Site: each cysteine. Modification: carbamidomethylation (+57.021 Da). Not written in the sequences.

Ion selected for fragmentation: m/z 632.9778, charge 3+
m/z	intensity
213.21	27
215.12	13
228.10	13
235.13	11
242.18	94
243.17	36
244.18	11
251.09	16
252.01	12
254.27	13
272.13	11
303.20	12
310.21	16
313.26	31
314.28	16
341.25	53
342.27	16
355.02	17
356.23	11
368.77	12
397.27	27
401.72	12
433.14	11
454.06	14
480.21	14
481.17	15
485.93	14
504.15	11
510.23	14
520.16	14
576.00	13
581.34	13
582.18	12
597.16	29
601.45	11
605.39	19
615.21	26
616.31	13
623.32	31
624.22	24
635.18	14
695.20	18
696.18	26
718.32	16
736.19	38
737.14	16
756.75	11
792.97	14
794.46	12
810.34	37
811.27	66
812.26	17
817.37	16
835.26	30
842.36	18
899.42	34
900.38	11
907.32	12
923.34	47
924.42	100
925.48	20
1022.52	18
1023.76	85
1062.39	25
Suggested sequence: TPDHTALVYGNMSISYK, probability 99%
Modifications: none
Chemical formula: C84H129N21O27S
Theoretical neutral mass: 1895.9087 Da
Precursor error: +1.5 ppm
Intensity explained: 24%
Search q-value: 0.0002
From protein: Plipastatin synthase subunit E (ppsE, O31827)
Organism: Bacillus subtilis
Order not shown by the fragments: T1-A6, N11-M12, Y16-K17
What each peak is: y2 (310.21) | b7^2+ (368.77) | y3 (397.27) | b4-H2O (433.14) | y4 (510.23) | y10^2+ (581.34) | y5 (597.16) | b6 (623.32) | b7-H2O (718.32) | b7 (736.19) | b7 isotope (737.14) | b15^2+ (794.46) | b8 (835.26) | y7 (842.36) | y8 (899.42) | y8 isotope (900.38) | y9 (1062.39)

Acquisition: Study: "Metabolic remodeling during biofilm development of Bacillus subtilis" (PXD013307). Source species: Bacillus subtilis subsp. subtilis NCIB 3610 = ATCC 6051 = DSM 10. Conditions of this sample: strain: NCIB 3610; material: pellicle biofilm cells; time: 32 h. Digest: trypsin. Tandem mass spectra were obtained by HCD. The fragment scans are low resolution (about ±0.5 m/z).